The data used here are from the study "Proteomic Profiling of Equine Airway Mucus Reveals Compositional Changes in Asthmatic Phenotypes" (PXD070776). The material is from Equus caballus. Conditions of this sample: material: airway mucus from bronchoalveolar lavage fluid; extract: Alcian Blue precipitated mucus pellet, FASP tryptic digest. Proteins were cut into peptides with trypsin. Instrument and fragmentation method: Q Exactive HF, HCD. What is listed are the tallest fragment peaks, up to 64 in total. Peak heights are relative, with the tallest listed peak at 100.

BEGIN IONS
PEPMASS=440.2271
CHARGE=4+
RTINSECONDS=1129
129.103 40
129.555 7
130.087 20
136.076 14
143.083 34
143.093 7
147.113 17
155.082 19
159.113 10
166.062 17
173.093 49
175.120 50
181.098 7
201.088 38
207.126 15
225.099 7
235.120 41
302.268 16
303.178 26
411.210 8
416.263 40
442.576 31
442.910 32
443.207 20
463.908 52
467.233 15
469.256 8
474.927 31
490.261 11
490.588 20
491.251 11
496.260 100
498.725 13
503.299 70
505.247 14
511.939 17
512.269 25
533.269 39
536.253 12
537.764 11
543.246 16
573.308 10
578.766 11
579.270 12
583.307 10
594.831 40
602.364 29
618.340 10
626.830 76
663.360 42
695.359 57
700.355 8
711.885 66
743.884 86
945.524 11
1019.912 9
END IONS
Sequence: AAEPHSRPYM(ox)VSLQR (firm, 99%)
Modified residues: oxidation on M10 | Elemental formula: C75H120N24O23S | Monoisotopic mass: 1756.8679 Da | Error: +6.5 ppm | Intensity explained: 65% | Cleavages seen: 10 of 14 | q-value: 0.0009 | Order taken from the database: S6-Y9
Identified fragments:
496.26  y12+++
743.88  y12++
626.83  y10++
503.30  y4
711.89  y12-CH4SO++
695.36  y11++
463.91  y11+++
175.12  y1
173.09  internal AE-CO
663.36  y11-CH4SO++
235.12  internal PH
594.83  y10-CH4SO++
416.26  y3
201.09  internal AE
143.08  b2
602.36  y5
303.18  y2
207.13  internal PH-CO
136.08  imm Y
505.25  b9++
579.27  b10++ 13C
578.77  b10++
945.52  y8-CH4SO
225.10  internal HS